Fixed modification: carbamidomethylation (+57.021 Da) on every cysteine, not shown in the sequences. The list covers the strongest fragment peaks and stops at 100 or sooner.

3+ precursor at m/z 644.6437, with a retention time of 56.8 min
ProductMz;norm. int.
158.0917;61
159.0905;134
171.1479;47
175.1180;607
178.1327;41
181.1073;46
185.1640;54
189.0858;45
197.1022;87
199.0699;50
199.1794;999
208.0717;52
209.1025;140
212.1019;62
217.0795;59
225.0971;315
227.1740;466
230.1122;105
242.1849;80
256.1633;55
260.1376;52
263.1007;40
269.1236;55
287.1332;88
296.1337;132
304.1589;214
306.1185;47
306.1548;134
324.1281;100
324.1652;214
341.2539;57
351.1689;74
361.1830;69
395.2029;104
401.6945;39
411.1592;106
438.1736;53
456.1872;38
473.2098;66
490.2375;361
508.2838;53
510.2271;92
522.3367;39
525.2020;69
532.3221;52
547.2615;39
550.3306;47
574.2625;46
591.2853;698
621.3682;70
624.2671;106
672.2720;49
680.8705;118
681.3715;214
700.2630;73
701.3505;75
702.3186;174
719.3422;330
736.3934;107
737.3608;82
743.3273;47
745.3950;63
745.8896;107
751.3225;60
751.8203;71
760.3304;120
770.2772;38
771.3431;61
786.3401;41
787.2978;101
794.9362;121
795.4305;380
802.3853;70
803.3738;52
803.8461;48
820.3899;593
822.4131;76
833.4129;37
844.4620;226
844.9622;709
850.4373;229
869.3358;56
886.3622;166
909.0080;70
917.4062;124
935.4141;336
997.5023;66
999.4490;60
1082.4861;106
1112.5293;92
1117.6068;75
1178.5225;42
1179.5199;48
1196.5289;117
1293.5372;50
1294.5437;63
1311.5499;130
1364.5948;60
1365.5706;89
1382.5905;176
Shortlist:
1. ILVSHADNFDTQTWER (prob. 0.99)
Formula: C85H126N24O28
Theoretical neutral mass: 1930.9173 Da
Precursor mass error: -4.2 ppm
Backbone bonds with an ion: 14 of 15
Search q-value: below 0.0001
Protein match: Aconitate hydratase A (acnA, A0A0K2G845)
Residues: 34-49
Order not shown by the fragments: none
Ion assignments: 158.0917 is y1-NH3 | 159.0905 is imm W | 175.1180 is y1 | 181.1073 is internal-HA-CO | 189.0858 is internal-DT-CO | 197.1022 is internal-SH-CO | 199.0699 is internal-DT-H2O | 199.1794 is a2 | 209.1025 is internal-HA | 212.1019 is internal-TQ-H2O | 217.0795 is internal-DT | 225.0971 is internal-SH | 227.1740 is b2 | 230.1122 is internal-TQ | 263.1007 is internal-FD | 287.1332 is y2-NH3 | 296.1337 is internal-SHA | 304.1589 is y2 | 306.1548 is internal-VSH-H2O | 324.1281 is internal-HAD | 324.1652 is internal-VSH | 351.1689 is y5-H2O(2+) | 395.2029 is internal-VSHA | 401.6945 is y6-H2O(2+) | 411.1592 is internal-SHAD | 438.1736 is internal-HADN | 473.2098 is y3-NH3 | 490.2375 is y3 | 522.3367 is a5 | 532.3221 is b5-H2O | 550.3306 is b5 | 574.2625 is y4-NH3 | 591.2853 is y4 | 621.3682 is b6 | 702.3186 is y5-NH3 | 719.3422 is y5 | 736.3934 is b7 | 751.3225 is y12-H2O(2+) | 751.8203 is y12-NH3(2+) | 760.3304 is y12(2+) | 802.3853 is y6-H2O | 803.8461 is y13(2+) | 820.3899 is y6 | 833.4129 is b8-NH3 | 850.4373 is b8 | 917.4062 is y7-H2O | 935.4141 is y7 | 997.5023 is b9 | 1082.4861 is y8 | 1112.5293 is b10 | 1178.5225 is y9-H2O | 1179.5199 is y9-H2O iso1 | 1196.5289 is y9 | 1293.5372 is y10-H2O | 1294.5437 is y10-H2O iso1 | 1311.5499 is y10 | 1365.5706 is y11-NH3 | 1382.5905 is y11

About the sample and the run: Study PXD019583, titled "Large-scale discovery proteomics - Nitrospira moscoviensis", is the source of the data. The sample was taken from Nitrospira moscoviensis. Experimental condition: run type: fraction series; strain: M-1; genome: NZ_CP011801.1; material: cells; medium: NOB mineral salts medium with nitrite; setting: membrane bioreactor, steady state; extract: soluble protein fraction, high pH reversed-phase fractionated; fraction: high pH fraction 6. The proteins underwent trypsin digestion. Data were collected on Q Exactive.